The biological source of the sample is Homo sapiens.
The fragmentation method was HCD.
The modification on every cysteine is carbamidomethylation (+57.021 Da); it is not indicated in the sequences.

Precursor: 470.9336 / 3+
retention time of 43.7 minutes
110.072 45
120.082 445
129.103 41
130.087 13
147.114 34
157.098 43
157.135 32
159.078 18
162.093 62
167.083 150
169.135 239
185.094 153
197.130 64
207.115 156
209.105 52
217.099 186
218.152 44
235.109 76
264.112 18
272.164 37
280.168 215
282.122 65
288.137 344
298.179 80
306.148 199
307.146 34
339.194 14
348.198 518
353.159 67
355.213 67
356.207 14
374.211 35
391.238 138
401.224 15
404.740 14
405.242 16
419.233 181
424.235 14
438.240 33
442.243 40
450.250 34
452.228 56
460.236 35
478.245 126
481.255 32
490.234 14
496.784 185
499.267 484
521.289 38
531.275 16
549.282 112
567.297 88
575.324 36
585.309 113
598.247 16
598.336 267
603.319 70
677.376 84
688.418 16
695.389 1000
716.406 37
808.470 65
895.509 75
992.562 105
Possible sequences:
- FSALPSLPVGSHAK (99%)
Theoretical neutral mass: 1409.7667 Da
Precursor mass error: +8.7 ppm
Matched intensity: 92%
Bonds covered: 12 of 13
Source protein: Gastric inhibitory polypeptide (GIP, P09681)
Neutral mass: 1409.779 Da
Fragment matches: 110.072 = Imm-H, 120.082 = Imm-F, 129.103 = y1-H2O, 130.087 = y1-NH3, 147.114 = y1, 157.098 = int(VG), 159.078 = int(SA), 167.083 = int(PS-H2O), 169.135 = int(PV-CO), 185.094 = int(PS), 197.130 = int(PV), 207.115 = a2, 209.105 = int(HA), 217.099 = b2-H2O, 218.152 = y2, 235.109 = b2, 264.112 = int(GSH-H2O), 272.164 = int(SAL), 280.168 = int(LPS-H2O), 282.122 = int(GSH), 288.137 = b3-H2O, 298.179 = int(LPS), 306.148 = b3, 339.194 = y7-H2O++, 348.198 = y7++, 353.159 = int(GSHA), 355.213 = y3, 391.238 = a4, 401.224 = b4-H2O, 404.740 = y8++, 419.233 = b4, 424.235 = y4-H2O, 442.243 = y4, 478.245 = int(PVGSH), 481.255 = y5-H2O, 496.784 = y10++, 499.267 = y5, 549.282 = int(PVGSHA), 575.324 = a6, 585.309 = b6-H2O, 598.336 = y6, 603.319 = b6, 677.376 = y7-H2O, 695.389 = y7, 716.406 = b7, 808.470 = y8, 895.509 = y9, 992.562 = y10